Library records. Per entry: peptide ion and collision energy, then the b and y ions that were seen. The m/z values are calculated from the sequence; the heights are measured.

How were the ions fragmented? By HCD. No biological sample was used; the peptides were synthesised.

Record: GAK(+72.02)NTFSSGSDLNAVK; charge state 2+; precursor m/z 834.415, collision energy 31
129.066	12	b2
147.113	36	y1
246.181	13	y2
317.218	17	y3
329.182	93	b3
431.261	31	y4
433.206	3	b8++
443.225	13	b4
505.233	1	b10++
544.273	12	b5
544.345	23	y5
562.783	3	y11++
659.372	7	y6
670.328	3	y13++
691.341	4	b6
746.404	9	y7
770.386	3	y14++
778.373	6	b7
803.426	25	y8
890.458	40	y9
977.490	100	y10
1124.558	49	y11
1225.606	26	y12
1237.570	1	b12
1339.649	33	y13

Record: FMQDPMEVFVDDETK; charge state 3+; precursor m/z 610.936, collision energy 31
147.113	61	y1
248.160	55	y2
279.116	22	b2
353.666	2	y6++
377.203	11	y3
407.175	6	b3
476.735	2	y8++
492.230	16	y4
522.202	27	b4
607.257	87	y5
619.254	31	b5
655.303	2	y11++
706.325	81	y6
853.394	100	y7
879.338	32	b7
952.462	32	y8
978.406	19	b8
1081.505	9	y9
1125.474	3	b9

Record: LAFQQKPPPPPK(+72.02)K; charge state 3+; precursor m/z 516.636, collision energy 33
147.113	40	y1
185.128	38	b2
271.171	3	y4++
319.697	10	y5++
332.197	4	b3
347.229	9	y2
368.224	15	y6++
407.235	2	b7++
416.750	27	y7++
444.282	33	y3
460.255	6	b4
480.797	7	y8++
504.287	2	b9++
541.334	76	y4
544.827	3	y9++
588.314	4	b5
601.340	3	b11++
608.856	5	y10++
638.387	100	y5
682.390	22	y11++
717.909	16	y12++
735.440	51	y6
813.462	5	b7
832.493	80	y7
960.588	9	y8
1088.646	5	y9

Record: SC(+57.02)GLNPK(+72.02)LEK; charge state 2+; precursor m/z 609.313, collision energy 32
147.113	100	y1
276.155	17	y2
305.091	47	b3
343.708	3	y5++
389.239	23	y3
400.729	3	y6++
418.175	2	b4
471.739	3	b8++
589.356	11	y4
686.408	98	y5
800.451	41	y6
913.535	11	y7
942.471	23	b8
970.557	71	y8
1071.514	3	b9
1130.587	1	y9

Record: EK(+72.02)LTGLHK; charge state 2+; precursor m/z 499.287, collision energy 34
147.113	32	y1
284.172	45	y2
330.166	24	b2
334.708	3	y6++
397.256	7	y3
434.766	8	y7++
443.250	4	b3
454.277	41	y4
555.325	86	y5
601.319	7	b5
668.409	100	y6
714.403	2	b6
851.462	3	b7
868.525	4	y7

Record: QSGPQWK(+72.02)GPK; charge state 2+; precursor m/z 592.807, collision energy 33
147.113	39	y1
216.098	20	b2
244.166	38	y2
273.119	5	b3
301.187	100	y3
370.172	31	b4
456.751	46	y7++
485.261	11	y8++
498.231	6	b5
501.303	71	y4
528.777	3	y9++
687.382	88	y5
815.441	23	y6
912.494	39	y7
969.515	73	y8
1038.500	3	b9
1056.547	29	y9

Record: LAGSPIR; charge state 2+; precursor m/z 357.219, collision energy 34
175.119	100	y1
185.128	12	b2
242.150	2	b3
288.203	8	y2
385.256	2	y3
426.235	1	b5
529.309	1	y5
539.319	1	b6